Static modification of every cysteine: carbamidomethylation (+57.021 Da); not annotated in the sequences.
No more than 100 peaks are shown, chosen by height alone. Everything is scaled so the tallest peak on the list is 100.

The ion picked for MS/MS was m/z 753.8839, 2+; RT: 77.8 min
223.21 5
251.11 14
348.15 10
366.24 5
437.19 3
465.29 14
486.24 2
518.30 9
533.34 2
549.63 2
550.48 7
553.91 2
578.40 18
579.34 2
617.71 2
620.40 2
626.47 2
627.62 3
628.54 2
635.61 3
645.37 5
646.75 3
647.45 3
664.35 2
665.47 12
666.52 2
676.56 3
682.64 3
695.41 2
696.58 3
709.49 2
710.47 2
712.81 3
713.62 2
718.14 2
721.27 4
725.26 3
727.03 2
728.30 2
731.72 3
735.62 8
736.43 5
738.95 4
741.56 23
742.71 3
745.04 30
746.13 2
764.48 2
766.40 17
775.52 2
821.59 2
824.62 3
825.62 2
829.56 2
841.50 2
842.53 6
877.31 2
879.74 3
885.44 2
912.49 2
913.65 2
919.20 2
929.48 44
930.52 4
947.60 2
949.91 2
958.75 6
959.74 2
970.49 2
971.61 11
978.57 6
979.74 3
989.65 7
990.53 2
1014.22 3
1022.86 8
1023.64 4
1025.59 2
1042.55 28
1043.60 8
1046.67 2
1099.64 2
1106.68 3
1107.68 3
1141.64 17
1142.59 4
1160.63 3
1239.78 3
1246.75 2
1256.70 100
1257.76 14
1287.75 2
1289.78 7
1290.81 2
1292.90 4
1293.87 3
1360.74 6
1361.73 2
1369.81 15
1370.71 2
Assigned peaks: 518.30 y5, 665.47 y6 +F, 766.40 y7 +T, 929.48 y8 +Y, 1042.55 y9 +L, 1141.64 y10 +V, 1256.70 y11 +D, 1369.81 y12 +I, 251.11 b2 +HI, 366.24 b3 +D, 465.29 b4 +V, 578.40 b5 +L, 741.56 b6 +Y, 842.53 b7 +T, 989.65 b8 +F, 1046.67 b9 +G, 1160.63 b10 +N, 1289.78 b11 +E, 1360.74 b12 +A, 647.45 y6-H2O, 912.49 y8-NH3, 348.15 b3-H2O, 971.61 b8-H2O, 223.21 a2, 550.48 a5, 745.04 precursor-H2O++, 579.34 b5 isotope, 666.52 y6 isotope, 742.71 b6 isotope, 930.52 y8 isotope, 990.53 b8 isotope, 1043.60 y9 isotope, 1257.76 y11 isotope, 1290.81 b11 isotope, 1361.73 b12 isotope, 1370.71 y12 isotope
Best match: HIDVLYTFGNEAK
Reliability: almost certain
Formula: C69H103N17O21; Theoretical neutral mass: 1505.7514 Da; Mass error: +1.2 ppm; Backbone bonds with an ion: 12 of 12; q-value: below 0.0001; Protein match: UDP-N-acetylmuramoyl-tripeptide--D-alanyl-D-alanine ligase (murF, A0A0H3KHX6); Taxon: Staphylococcus aureus; Neutral mass: 1505.753 Da; Order taken from the database: none

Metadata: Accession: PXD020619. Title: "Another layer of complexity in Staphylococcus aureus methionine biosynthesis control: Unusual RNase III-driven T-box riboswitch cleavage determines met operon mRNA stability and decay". The origin of the sample is Staphylococcus aureus subsp. aureus str. Newman. Digestion protease: trypsin. The peptide ions were fragmented by CID. Fragment m/z values are accurate only to about 0.5.